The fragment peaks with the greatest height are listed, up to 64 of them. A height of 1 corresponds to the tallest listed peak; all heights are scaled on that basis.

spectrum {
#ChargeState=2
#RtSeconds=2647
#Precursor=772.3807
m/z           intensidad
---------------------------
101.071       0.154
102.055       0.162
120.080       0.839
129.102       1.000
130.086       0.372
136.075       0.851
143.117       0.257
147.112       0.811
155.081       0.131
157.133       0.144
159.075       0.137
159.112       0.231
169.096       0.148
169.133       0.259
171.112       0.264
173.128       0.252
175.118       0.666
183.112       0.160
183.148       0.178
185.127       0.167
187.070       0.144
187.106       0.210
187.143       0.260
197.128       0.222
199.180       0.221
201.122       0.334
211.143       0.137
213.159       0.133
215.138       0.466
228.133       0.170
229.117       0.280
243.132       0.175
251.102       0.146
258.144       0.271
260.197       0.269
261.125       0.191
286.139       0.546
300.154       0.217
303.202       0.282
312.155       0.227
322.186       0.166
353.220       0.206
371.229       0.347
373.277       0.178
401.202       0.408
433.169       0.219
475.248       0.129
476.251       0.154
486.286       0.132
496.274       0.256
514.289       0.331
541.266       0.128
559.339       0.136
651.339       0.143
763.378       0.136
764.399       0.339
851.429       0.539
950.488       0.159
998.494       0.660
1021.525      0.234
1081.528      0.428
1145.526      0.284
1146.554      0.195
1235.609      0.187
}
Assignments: 147.112: y1; 303.202: y3; 764.399: y7; 851.429: y8; 998.494: y9; 1145.526: y10; 229.117: b2; 286.139: b3; 129.102: y1-H2O; 130.086: y1-NH3; 486.286: y5-NH3; 1081.528: y10-CH4SO; 201.122: a2; 258.144: a3; 763.378: precursor-H2O++; 120.080: immonium F
Matches:
1. IDGLM[Oxidation]FSC[Carbamidomethyl]TSLGVK, 0.99
Chemical formula: C66H110N16O22S2
Observed mass: 1542.747 Da
Residues whose order the peaks leave open: I1-D2, C8-L11, G12-V13

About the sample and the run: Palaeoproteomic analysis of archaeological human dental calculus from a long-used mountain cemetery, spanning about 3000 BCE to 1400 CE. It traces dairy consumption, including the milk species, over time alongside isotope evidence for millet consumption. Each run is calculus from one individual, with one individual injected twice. Recorded for this sample: organism: Homo sapiens; material: dental calculus; extract: EDTA demineralization, FASP tryptic digest. The protease here was trypsin. Instrument of acquisition: Q Exactive HF.